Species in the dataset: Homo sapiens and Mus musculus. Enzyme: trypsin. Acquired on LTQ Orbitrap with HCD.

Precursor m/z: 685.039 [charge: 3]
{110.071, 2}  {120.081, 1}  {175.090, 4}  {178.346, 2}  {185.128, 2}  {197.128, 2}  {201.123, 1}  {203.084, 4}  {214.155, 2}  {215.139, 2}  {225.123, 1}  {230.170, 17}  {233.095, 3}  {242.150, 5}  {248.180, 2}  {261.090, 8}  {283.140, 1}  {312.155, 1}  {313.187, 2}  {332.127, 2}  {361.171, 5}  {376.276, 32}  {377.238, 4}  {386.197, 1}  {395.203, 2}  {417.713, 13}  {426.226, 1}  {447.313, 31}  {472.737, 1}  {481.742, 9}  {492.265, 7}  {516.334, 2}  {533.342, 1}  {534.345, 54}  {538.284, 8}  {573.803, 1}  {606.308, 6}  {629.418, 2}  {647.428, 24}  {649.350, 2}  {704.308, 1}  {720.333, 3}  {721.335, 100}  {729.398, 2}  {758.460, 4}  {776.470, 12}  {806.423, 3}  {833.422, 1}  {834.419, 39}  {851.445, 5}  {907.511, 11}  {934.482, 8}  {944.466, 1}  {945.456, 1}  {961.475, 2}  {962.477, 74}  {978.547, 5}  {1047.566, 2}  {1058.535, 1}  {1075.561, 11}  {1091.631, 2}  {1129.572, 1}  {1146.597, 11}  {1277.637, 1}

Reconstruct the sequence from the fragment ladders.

Precursor neutral mass is 2052.095 Da (m/z 685.039, charge state 3+).

Here is the y series, read from the C-terminus and starting from water plus a proton (19.018):
y1 376.276: +357.258 = K(+229.16)
y2 447.313: +71.037 = A
y3 534.345: +87.032 = S
y4 647.428: +113.083 = L/I
y5 776.470: +129.042 = E
y6 907.511: +131.041 = M
y7 978.547: +71.036 = A
y8 1091.631: +113.084 = L/I
Remaining mass between the last y ion and MH+: 961.47 = an unassigned stretch

b series, read from the N-terminus, beginning at a proton (1.007):
b1 377.238: +376.231 = F with the terminal +229.16
b2 492.265: +115.027 = D
b3 606.308: +114.043 = N
b4 721.335: +115.027 = D
b5 834.419: +113.084 = L/I
b6 962.477: +128.058 = Q
b7 1075.561: +113.084 = L/I
b8 1146.597: +71.036 = A
b9 1277.637: +131.040 = M

The spectrum matches (tmt)-FDNDLQLAMELSAK(tmt), whose calculated mass is 2052.097 Da. Telling L from I takes more than these masses.

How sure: 99%
Peak identities: 120.081 is imm F, 175.090 is int AM-CO, 185.128 is int LA, 201.123 is int LS, 203.084 is int AM, 214.155 is int LQ-CO, 230.170 is intact tag, 233.095 is int ME-CO, 242.150 is int LQ, 261.090 is int ME, 313.187 is int QLA, 332.127 is int AME, 376.276 is y1, 377.238 is b1, 447.313 is y2, 492.265 is b2, 516.334 is y3-H2O, 534.345 is y3, 606.308 is b3, 629.418 is y4-H2O, 647.428 is y4, 704.308 is b4-NH3, 721.335 is b4, 758.460 is y5-H2O, 776.470 is y5, 806.423 is a5, 834.419 is b5, 907.511 is y6, 934.482 is a6, 944.466 is b6-H2O, 945.456 is b6-NH3, 962.477 is b6, 978.547 is y7, 1047.566 is a7, 1058.535 is b7-NH3, 1075.561 is b7, 1091.631 is y8, 1129.572 is b8-NH3, 1146.597 is b8, 1277.637 is b9